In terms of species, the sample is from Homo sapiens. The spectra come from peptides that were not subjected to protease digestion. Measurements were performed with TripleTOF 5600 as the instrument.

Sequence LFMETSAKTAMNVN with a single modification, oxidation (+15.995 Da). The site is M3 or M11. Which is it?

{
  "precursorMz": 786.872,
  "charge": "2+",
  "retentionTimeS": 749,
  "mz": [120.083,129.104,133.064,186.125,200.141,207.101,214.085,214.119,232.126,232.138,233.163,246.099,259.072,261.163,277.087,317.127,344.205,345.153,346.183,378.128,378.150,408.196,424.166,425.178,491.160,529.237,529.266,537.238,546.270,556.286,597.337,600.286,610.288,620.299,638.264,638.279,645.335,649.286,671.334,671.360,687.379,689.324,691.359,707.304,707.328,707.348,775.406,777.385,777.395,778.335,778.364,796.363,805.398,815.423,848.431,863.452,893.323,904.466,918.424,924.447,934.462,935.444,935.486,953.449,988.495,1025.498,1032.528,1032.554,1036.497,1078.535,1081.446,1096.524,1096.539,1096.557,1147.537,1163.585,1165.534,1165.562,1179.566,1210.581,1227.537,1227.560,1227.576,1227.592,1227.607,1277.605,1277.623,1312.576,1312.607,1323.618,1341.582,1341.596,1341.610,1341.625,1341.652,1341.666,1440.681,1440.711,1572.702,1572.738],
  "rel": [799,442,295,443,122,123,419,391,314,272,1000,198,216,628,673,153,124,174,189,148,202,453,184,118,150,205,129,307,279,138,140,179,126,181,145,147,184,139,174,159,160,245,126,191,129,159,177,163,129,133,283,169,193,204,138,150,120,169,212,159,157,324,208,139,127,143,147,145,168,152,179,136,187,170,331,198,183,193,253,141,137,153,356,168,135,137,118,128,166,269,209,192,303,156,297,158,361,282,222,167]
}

Take b3 at 408.196, b4 at 537.238 and y9 at 935.444: this evidence fits M3 and not M11. The position is M3, as in LFM[Oxidation]ETSAKTAMNVN.

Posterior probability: 99%
Explained peaks: 233.163 is a2, 120.083 is immonium F, 261.163 is b2, 408.196 is b3, 214.119 is y2-H2O, 1440.681 is b13, 1227.576 is b11, 1147.537 is y11-H2O, 935.444 is y9, 232.126 is y2, 537.238 is b4, 778.364 is p-NH3^2, 1323.618 is b12-H2O, 918.424 is y9-NH3, 1163.585 is b11-CH4SO, 1165.562 is y11, 707.304 is b6-H2O, 1096.539 is b10, 796.363 is b7, 1036.497 is y10, 1572.738 is p, 924.447 is b8, 1341.625 is b12, 317.127 is internal AMN, 1078.535 is b10-H2O, 638.279 is b5, 1025.498 is b9, 649.286 is y6, 848.431 is y8, 778.335 is b7-H2O, 777.395 is y7, 1312.576 is y12, 610.288 is a5, 1277.623 is b12-CH4SO